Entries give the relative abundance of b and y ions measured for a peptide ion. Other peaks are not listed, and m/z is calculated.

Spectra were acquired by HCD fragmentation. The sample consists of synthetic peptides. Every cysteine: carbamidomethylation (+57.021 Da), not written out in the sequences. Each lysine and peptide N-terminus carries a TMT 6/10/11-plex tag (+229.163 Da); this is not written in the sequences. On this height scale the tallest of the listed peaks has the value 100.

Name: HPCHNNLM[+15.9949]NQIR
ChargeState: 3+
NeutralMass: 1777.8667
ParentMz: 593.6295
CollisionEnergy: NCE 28
mass: [175.119,367.229,381.189,438.211,495.232,509.759,530.305,551.774,578.288,624.313,625.292,677.340,706.830,761.371,790.424,802.885,904.467,1018.510]
rel: [25.0,68.8,43.8,100.0,75.0,12.5,18.8,37.5,31.2,25.0,18.8,37.5,81.2,12.5,25.0,25.0,37.5,31.2]
ann: ["y1","b1","b4^2+","b5^2+","b6^2+","y8^2+","y4","b7^2+","y9^2+","b3","b8^2+","y5","y11^2+","b4","y6","b11^2+","y7","y8"]

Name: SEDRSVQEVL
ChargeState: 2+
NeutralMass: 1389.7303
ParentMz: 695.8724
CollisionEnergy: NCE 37
mass: [132.102,231.170,317.202,402.706,446.245,452.240,516.270,561.272,580.791,587.340,630.325,717.373,830.473,903.473,945.500,1031.532,1074.543,1160.574]
rel: [5.0,7.0,4.0,8.0,8.0,5.0,18.0,20.0,100.0,1.0,31.0,3.0,14.0,2.0,6.0,3.0,3.0,4.0]
ann: ["y1","y2","b1","b5^2+","b2","b6^2+","b7^2+","b3","b8^2+","y5","b9^2+","b4","y7","b6","y8","b7","y9","b8"]

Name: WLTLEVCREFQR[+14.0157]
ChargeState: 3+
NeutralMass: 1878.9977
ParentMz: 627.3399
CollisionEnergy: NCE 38
mass: [189.135,317.193,375.206,416.250,464.262,504.756,529.334,569.277,593.304,625.819,630.381,644.358,676.343,708.879,732.885,743.465,782.413,846.443,872.508,971.576]
rel: [100.0,7.0,8.0,33.0,31.0,72.0,40.0,2.0,27.0,7.0,67.0,12.0,15.0,15.0,33.0,36.0,11.0,24.0,55.0,8.0]
ann: ["y1","y2","y5^2+","b1","y3","y7^2+","b2","y8^2+","y4","y9^2+","b3","b8^2+","y10^2+","b9^2+","y11^2+","b4","b10^2+","b11^2+","b5","b6"]

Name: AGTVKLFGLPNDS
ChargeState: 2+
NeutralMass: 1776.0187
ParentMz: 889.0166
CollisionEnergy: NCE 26
mass: [301.207,335.120,432.173,459.276,514.847,545.257,558.345,588.381,602.278,616.892,673.434,721.960,749.346,778.982,836.495,862.430,915.603,1028.687,1175.755,1219.688,1232.777,1345.861]
rel: [9.0,1.0,61.0,2.0,6.0,5.0,5.0,21.0,3.0,20.0,98.0,2.0,4.0,13.0,100.0,2.0,5.0,7.0,4.0,3.0,4.0,20.0]
ann: ["b1","y3","y4","b3","b6^2+","y5","b4","b7^2+","y6","b8^2+","b9^2+","b10^2+","y7","b11^2+","b12^2+","y8","b5","b6","b7","y9","b8","b9"]

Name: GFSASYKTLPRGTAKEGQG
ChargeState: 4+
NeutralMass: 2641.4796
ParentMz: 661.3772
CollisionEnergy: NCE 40
mass: [204.098,287.192,434.260,521.292,556.328,592.329,600.345,601.028,615.344,650.869,655.383,671.886,679.361,684.393,707.411,708.072,722.409,737.083,747.420,786.106,818.457,901.038,919.505,948.541,976.526,1026.086,1229.680]
rel: [3.8,23.1,19.2,19.2,19.2,30.8,57.7,7.7,19.2,100.0,7.7,7.7,30.8,11.5,53.9,11.5,19.2,23.1,15.4,15.4,23.1,7.7,7.7,7.7,30.8,7.7,7.7]
ann: ["y2","b1","b2","b3","b11^3+","b4","b7^2+","y13^3+","y10^2+","b8^2+","y14^3+","y11^2+","b5","y15^3+","b9^2+","y16^3+","y12^2+","y17^3+","y5","y18^3+","y6","y13^2+","y7","b14^2+","y8","y15^2+","y10"]

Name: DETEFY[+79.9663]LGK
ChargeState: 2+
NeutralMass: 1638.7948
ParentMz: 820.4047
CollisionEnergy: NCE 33
mass: [345.197,376.276,433.297,474.240,546.381,575.287,704.330,789.411,851.398,936.479,1065.522,1094.428,1166.570,1207.512,1264.534,1295.612]
rel: [100.0,80.0,52.0,55.0,34.0,34.0,44.0,30.0,25.0,30.0,4.0,22.0,20.0,17.0,13.0,22.0]
ann: ["b1","y1","y2","b2","y3","b3","b4","y4","b5","y5","y6","b6","y7","b7","b8","y8"]

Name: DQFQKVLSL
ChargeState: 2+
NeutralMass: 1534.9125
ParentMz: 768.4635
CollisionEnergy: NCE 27
mass: [219.134,345.197,473.256,553.324,602.858,620.324,659.400,702.916,748.383,788.544,916.603,1063.671,1191.730]
rel: [1.0,19.0,6.0,16.0,55.0,4.0,100.0,57.0,5.0,6.0,3.0,2.0,7.0]
ann: ["y2","b1","b2","b5^2+","b6^2+","b3","b7^2+","b8^2+","b4","y5","y6","y7","y8"]

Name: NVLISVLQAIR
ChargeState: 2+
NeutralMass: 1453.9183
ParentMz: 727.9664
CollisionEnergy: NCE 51
mass: [175.119,288.203,344.213,359.240,443.282,487.299,556.366,600.383,669.450,699.451,756.482,786.483,855.550,899.567,1012.651]
rel: [60.0,8.0,100.0,6.0,73.0,4.0,71.0,5.0,31.0,2.0,31.0,6.0,4.0,3.0,3.0]
ann: ["y1","y2","b1","y3","b2","y4","b3","y5","b4","y6","b5","y7","b6","y8","y9"]

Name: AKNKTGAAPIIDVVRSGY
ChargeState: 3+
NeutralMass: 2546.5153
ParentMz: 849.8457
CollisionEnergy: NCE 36
mass: [182.081,239.103,301.207,482.236,565.387,581.304,615.911,644.421,658.465,679.940,680.373,715.458,763.985,772.508,820.527,877.069,908.484,934.582,945.536,984.116,1021.568,1033.651,1118.620,1124.165,1189.658,1317.716,1418.764]
rel: [10.5,5.3,10.5,7.9,13.2,7.9,18.4,26.3,10.5,57.9,100.0,81.6,7.9,7.9,29.0,15.8,13.2,86.9,7.9,10.5,2.6,10.5,44.7,5.3,13.2,10.5,7.9]
ann: ["y1","y2","b1","y4","b4^2+","y5","b5^2+","b6^2+","b2","b7^2+","y6","b8^2+","b9^2+","b3","b10^2+","b11^2+","y8","b12^2+","y16^2+","b13^2+","y9","b14^2+","y10","y17^2+","y11","y13","y14"]

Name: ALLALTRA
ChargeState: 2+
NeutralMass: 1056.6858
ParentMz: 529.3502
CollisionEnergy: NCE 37
mass: [246.156,301.207,347.204,414.291,460.288,484.826,527.375,531.325,598.413,644.409,711.497,757.493,812.544]
rel: [6.0,33.0,3.0,35.0,8.0,34.0,50.0,17.0,100.0,16.0,47.0,31.0,14.0]
ann: ["y2","b1","y3","b2","y4","b7^2+","b3","y5","b4","y6","b5","y7","b6"]

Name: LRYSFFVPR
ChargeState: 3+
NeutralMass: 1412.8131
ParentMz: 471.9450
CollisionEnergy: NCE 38
mass: [136.589,175.119,186.124,250.181,272.172,331.713,333.192,343.254,371.240,375.229,448.763,499.355,518.309,522.297,536.290,571.832,662.419,665.377,749.451,752.409,896.519,915.472,1043.588]
rel: [2.0,58.0,1.0,41.0,70.0,6.0,2.0,20.0,40.0,14.0,40.0,2.0,100.0,92.0,5.0,32.0,1.0,34.0,2.0,27.0,10.0,15.0,14.0]
ann: ["y2^2+","y1","y3^2+","b2^2+","y2","b3^2+","y5^2+","b1","y3","b4^2+","b5^2+","b2","y4","b6^2+","y8^2+","b7^2+","b3","y5","b4","y6","b5","y7","b6"]

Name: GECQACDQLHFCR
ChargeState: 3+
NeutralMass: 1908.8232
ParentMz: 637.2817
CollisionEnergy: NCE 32
mass: [175.119,287.192,310.142,335.150,366.684,416.234,430.713,482.218,488.227,568.242,576.265,603.761,619.277,704.323,714.814,732.361,747.805,775.361,788.348,860.420,868.363,935.391,975.447,1050.418,1135.477,1178.477,1206.514,1291.561,1334.573]
rel: [18.0,3.0,52.0,26.0,10.0,23.0,7.0,65.0,6.0,8.0,32.0,6.0,100.0,58.0,15.0,44.0,2.0,67.0,4.0,25.0,5.0,13.0,33.0,41.0,32.0,28.0,14.0,21.0,1.0]
ann: ["y1","b1","y4^2+","y2","y5^2+","b2","y6^2+","y3","y7^2+","y8^2+","b3","y9^2+","y4","b4","b10^2+","y5","y11^2+","b5","b11^2+","y6","b12^2+","b6","y7","b7","y8","b8","y9","b9","y10"]

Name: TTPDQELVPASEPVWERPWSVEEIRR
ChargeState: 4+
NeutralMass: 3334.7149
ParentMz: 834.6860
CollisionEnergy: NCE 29
mass: [175.119,287.177,432.266,444.304,573.347,613.660,644.345,664.365,741.715,772.404,774.738,821.926,871.460,901.446,919.987,984.508,1014.531,1028.024,1054.542,1063.542,1074.569,1083.057,1112.069,1113.599,1131.584,1161.603,1171.622,1218.145]
rel: [25.0,1.2,19.0,2.4,2.4,4.8,21.4,2.4,34.5,20.2,2.4,1.2,1.2,76.2,22.6,3.6,40.5,9.5,2.4,9.5,1.2,6.0,100.0,45.2,1.2,8.3,2.4,1.2]
ann: ["y1","y4^2+","b2","y3","y4","y14^3+","b4","y10^2+","y18^3+","b5","y19^3+","y12^2+","y13^2+","b6","y14^2+","y15^2+","b7","y16^2+","b25^3+","y17^2+","y8","b17^2+","y18^2+","b8","b18^2+","y19^2+","y9","y20^2+"]